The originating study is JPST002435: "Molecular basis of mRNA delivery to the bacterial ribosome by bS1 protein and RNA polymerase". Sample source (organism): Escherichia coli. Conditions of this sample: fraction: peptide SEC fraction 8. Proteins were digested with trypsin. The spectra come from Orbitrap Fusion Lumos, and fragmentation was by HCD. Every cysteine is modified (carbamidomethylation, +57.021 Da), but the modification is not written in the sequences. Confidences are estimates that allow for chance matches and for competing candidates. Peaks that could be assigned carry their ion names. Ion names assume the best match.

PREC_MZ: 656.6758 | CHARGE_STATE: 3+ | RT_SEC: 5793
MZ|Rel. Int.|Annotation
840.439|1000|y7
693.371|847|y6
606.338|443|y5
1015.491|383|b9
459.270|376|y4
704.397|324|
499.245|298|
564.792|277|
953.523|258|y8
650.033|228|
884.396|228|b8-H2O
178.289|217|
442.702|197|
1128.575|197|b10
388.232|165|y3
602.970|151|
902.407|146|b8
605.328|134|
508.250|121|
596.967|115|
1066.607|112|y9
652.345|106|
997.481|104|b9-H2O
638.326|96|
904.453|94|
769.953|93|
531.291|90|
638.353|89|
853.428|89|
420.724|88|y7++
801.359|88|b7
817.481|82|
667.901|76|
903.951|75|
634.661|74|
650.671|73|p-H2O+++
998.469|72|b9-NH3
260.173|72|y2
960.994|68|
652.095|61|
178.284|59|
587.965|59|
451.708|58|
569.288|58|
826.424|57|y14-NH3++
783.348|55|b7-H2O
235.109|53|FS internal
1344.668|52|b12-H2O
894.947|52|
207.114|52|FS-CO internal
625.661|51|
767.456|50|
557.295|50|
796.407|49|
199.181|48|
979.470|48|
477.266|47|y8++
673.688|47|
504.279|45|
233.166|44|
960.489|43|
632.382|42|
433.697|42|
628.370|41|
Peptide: EGINCNLTLLFSFAQAR(me)
Match probability: 85%
Alternatives: anything else - 15%
Formula: C87H138N24O26S
Calculated mass: 1966.9935 Da
Precursor mass error: +6.1 ppm
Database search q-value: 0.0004